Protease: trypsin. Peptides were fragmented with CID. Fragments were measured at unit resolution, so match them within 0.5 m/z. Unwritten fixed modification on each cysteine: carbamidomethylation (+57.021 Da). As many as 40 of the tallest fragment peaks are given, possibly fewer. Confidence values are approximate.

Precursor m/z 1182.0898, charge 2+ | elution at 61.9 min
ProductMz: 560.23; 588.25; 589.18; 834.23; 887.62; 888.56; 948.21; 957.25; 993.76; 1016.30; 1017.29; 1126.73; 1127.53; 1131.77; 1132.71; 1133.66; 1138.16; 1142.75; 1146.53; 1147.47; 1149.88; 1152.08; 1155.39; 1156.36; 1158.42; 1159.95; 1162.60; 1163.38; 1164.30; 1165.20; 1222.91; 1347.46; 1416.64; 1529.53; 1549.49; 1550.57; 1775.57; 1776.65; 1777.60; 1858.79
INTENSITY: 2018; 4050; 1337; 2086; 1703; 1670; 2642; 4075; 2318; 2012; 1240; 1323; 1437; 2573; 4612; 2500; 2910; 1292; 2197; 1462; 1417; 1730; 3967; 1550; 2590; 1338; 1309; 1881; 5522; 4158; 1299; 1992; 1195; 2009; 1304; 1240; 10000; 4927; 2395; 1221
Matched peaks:
834.23	y(7)
1146.53	y(10) +AQL
1347.46	y(12) +NS
1549.49	y(14) +SD
1775.57	y(16) +PE
957.25	y(17)++ +H
1126.73	y(20)++ +LLL
588.25	b(5)
1016.30	b(9)
1416.64	b(13)
1529.53	b(14) +L
560.23	a(5)
589.18	b(5) isotope
1017.29	b(9) isotope
1147.47	y(10) isotope
1550.57	y(14) isotope
1776.65	y(16) isotope
Best hit: (-17.03)-QLLLHPESDNSAQLSQIETEK
Confidence in the match: highly likely, 90%
Precursor mass error: -0.1 ppm; Precursor neutral mass: 2362.165 Da; Order not fixed by the main ion series: P6-E7, S8-D9, N10-S11, A12-Q13, S15-K21